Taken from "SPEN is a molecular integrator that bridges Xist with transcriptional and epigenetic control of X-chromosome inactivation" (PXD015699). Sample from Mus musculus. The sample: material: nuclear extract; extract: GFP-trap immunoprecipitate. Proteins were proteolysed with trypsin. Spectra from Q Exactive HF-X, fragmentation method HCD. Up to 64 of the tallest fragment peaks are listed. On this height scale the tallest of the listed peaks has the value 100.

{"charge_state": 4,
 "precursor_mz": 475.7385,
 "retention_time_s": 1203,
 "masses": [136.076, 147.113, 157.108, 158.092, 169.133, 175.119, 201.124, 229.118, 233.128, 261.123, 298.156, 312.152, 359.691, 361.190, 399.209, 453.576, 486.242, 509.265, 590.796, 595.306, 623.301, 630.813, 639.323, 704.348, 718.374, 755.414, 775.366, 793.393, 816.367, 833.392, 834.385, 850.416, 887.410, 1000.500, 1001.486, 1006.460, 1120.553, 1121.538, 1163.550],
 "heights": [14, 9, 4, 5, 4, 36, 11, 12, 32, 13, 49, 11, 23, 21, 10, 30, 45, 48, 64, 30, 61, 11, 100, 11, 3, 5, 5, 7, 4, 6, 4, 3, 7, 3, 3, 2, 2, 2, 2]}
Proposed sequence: RQNSHPYLADRHYSR [almost certain]
Elemental formula: C81H122N30O24
Precursor error: +0.0 ppm
Bond coverage: 7 of 14
Taxon: Mus musculus
Observed mass: 1898.925 Da
Peak assignments: Y immonium = 136.076 | y1-H2O = 157.108 | y1-NH3 = 158.092 | y1 = 175.119 | int. PY-CO = 233.128 | int. PY = 261.123 | b5++ = 312.152 | y5++ = 359.691 | b3 = 399.209 | b4 = 486.242 | y8++ = 509.265 | y9++ = 590.796 | a5 = 595.306 | b5 = 623.301 | y10-NH3++ = 630.813 | y10++ = 639.323 | y5 = 718.374 | y6-NH3 = 816.367 | y7-NH3 = 887.410 | y8-NH3 = 1000.500 | y9-NH3 = 1163.550